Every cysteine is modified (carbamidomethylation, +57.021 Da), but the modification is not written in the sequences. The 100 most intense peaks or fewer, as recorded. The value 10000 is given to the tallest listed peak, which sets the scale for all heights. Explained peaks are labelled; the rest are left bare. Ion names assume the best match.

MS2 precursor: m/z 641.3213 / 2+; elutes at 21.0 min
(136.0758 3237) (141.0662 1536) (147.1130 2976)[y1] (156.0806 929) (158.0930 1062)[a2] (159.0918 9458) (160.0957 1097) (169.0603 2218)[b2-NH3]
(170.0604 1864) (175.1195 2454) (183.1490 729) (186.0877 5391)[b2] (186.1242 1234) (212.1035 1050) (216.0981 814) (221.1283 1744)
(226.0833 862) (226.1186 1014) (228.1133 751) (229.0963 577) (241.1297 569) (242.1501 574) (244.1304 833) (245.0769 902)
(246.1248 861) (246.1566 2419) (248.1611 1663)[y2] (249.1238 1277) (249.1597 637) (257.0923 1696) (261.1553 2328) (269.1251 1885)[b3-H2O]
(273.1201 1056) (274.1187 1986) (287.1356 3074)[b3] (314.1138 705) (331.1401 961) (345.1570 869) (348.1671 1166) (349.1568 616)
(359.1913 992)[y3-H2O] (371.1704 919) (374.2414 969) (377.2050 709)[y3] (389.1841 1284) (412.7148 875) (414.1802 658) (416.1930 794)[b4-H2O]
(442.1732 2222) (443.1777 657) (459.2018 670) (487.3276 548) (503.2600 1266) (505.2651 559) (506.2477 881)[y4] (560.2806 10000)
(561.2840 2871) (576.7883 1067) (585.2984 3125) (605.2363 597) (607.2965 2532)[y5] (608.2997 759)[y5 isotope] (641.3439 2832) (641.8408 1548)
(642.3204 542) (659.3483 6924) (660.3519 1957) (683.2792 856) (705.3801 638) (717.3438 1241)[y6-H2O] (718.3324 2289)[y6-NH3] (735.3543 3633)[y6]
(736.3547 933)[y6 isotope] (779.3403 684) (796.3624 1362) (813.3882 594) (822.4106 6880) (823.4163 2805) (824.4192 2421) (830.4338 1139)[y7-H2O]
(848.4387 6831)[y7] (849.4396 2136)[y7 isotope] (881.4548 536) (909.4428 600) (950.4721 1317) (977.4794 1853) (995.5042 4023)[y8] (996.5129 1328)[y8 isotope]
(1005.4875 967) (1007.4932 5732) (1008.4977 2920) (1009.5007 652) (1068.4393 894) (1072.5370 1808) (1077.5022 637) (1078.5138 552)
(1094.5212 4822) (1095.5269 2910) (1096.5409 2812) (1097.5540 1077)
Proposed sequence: ANTFIQTEETK (confidence 0.99)
Chemical formula: C55H88N14O21
Neutral mass: 1280.628 Da
Residues whose order the peaks leave open: A1-N2
Looks chimeric with: LPNQNNDILNK (2+), giving y2 261.1553, y3 374.2414, y4 487.3276, b7 796.3624, b8 909.4428, y9 1072.5370

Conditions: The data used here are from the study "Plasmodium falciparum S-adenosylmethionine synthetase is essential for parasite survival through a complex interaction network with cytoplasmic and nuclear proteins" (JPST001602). Sample details: organism: Plasmodium falciparum; strain: NF54; extract: streptavidin pull-down of biotinylated proteins; method: nanoLC-MS/MS Orbitrap Exploris 480 DDA positive mode. Peptides were produced with trypsin as the protease. Note that fragmentation was by HCD.